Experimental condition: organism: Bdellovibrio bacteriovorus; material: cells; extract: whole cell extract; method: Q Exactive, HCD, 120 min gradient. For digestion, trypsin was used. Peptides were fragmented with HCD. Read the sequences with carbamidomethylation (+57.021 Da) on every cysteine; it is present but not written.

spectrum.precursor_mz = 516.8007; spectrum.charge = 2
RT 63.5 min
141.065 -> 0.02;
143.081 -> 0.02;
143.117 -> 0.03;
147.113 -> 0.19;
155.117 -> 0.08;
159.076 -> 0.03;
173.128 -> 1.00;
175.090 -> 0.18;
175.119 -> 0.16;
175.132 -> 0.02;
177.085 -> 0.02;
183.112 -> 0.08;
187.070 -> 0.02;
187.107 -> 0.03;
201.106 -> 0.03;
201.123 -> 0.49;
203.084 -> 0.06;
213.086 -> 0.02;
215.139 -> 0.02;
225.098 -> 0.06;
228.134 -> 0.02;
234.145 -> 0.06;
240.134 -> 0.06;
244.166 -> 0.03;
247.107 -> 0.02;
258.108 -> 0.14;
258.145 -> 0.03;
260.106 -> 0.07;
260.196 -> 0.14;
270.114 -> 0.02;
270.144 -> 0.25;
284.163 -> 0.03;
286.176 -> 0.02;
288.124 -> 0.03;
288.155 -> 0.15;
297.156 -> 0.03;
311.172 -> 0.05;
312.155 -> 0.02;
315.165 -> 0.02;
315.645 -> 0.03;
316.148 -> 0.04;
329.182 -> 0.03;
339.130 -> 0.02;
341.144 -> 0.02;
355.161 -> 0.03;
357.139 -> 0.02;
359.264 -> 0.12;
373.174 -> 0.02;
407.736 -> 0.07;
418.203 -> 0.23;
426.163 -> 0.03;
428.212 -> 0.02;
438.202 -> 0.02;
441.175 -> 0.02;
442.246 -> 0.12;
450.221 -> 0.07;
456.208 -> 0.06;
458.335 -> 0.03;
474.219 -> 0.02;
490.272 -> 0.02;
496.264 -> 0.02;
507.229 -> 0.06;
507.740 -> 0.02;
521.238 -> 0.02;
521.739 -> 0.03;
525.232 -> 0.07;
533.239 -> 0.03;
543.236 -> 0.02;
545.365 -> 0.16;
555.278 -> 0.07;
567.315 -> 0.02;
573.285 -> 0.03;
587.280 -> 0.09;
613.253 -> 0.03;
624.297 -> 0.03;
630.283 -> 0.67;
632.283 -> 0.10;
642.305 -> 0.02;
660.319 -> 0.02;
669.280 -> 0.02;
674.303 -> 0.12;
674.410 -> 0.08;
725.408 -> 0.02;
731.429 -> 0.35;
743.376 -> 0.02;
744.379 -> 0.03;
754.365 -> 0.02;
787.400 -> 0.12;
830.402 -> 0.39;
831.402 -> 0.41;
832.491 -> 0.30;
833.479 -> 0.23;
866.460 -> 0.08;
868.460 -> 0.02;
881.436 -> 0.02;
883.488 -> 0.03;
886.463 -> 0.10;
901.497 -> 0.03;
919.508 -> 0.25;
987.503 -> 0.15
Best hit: LSTGESVVIK
How sure: 0.99
PTMs: none
Monoisotopic mass: 1031.5863 Da
Precursor error: +0.6 ppm
Intensity explained: 34%
Cleavages seen: 9 of 9
Protein: Gene product involved in ubiquinone production (aarF, Q6MQN8)
Observed mass: 1031.587 Da
Order not fixed by the main ion series: none
Peak annotations:
| m/z | ion |
|---|---|
| 147.113 | y1 |
| 173.128 | a2 |
| 183.112 | b2-H2O |
| 201.123 | b2 |
| 260.196 | y2 |
| 284.163 | b3-H2O |
| 286.176 | internal SVV |
| 316.148 | internal ESV |
| 359.264 | y3 |
| 373.174 | internal GESV |
| 407.736 | y8-H2O^2 |
| 458.335 | y4 |
| 545.365 | y5 |
| 674.410 | y6 |
| 731.429 | y7 |
| 901.497 | y9-H2O |
| 919.508 | y9 |
Further peaks fit a co-eluting peptide: AMGAEVTVLSHSESK, 3+, precursor 515.92. Ions: b2 203.084, y2 234.145, b3 260.106, y4 450.221, y5 587.280, y8 886.463, y9 987.503